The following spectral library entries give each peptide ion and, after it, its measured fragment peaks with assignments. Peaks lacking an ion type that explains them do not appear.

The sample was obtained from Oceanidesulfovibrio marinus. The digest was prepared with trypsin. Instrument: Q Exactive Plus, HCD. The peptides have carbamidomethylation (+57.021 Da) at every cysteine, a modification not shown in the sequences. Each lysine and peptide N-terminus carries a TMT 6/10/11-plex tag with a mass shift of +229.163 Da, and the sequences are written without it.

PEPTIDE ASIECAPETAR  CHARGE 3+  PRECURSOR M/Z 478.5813
- 102.06   41 <imm E>
- 133.04   35 <imm C(cam)>
- 158.09   9 <y1-NH3>
- 175.12   39 <y1>
- 199.11   9 <internal-PE-CO>
- 227.10   9 <internal-PE>
- 230.17   15 <tag ion>
- 246.16   9 <y2>
- 287.15   44 <y5(2+)>
- 301.21   11 <b1>
- 347.20   23 <y3>
- 388.24   26 <b2>
- 473.33   9 <a3>
- 476.25   16 <y4>
- 501.32   53 <b3>
- 556.27   5 <y5-NH3>
- 573.30   100 <y5>
- 602.37   5 <a4>
- 630.37   44 <b4>
- 644.34   13 <y6>
- 762.40   6 <a5>
- 790.40   14 <b5>
- 804.37   8 <y7>
- 861.43   5 <b6>
Confidence: 0.99